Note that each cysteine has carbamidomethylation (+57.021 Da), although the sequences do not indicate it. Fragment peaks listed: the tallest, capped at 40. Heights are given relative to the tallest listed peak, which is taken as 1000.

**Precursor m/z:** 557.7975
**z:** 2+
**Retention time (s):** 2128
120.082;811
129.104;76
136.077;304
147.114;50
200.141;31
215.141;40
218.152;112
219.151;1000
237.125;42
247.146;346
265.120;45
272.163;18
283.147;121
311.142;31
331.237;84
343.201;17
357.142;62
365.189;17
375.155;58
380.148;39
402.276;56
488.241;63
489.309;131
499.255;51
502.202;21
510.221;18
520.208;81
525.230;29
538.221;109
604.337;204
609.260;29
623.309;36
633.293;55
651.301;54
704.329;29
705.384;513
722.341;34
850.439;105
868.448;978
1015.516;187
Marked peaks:
y1: 147.114
y2: 218.152
y3: 331.237
y4: 402.276
y5: 489.309
y6: 604.337
y7: 705.384
y8: 868.448
y9: 1015.516
b2: 247.146
y1-H2O: 129.104
y2-H2O: 200.141
y8-H2O: 850.439
y9-H2O^2: 499.255
a2: 219.151
YT-CO internal: 237.125
YT internal: 265.120
SAI internal: 272.163
FY-CO internal: 283.147
FY internal: 311.142
SAIA internal: 343.201
TDSA internal: 375.155
YTD internal: 380.148
immonium F: 120.082
immonium Y: 136.077
Peptide call: VFYTDSAIAK (prob. 0.99)
Elemental formula: C52H79N11O16
Theoretical neutral mass: 1113.5706 Da
Precursor mass error: +8.8 ppm
Cleavages seen: 9 of 9
From protein: Neuropilin-1 (NRP1, O14786)

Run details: The specimen is from Homo sapiens. Fragmented using HCD.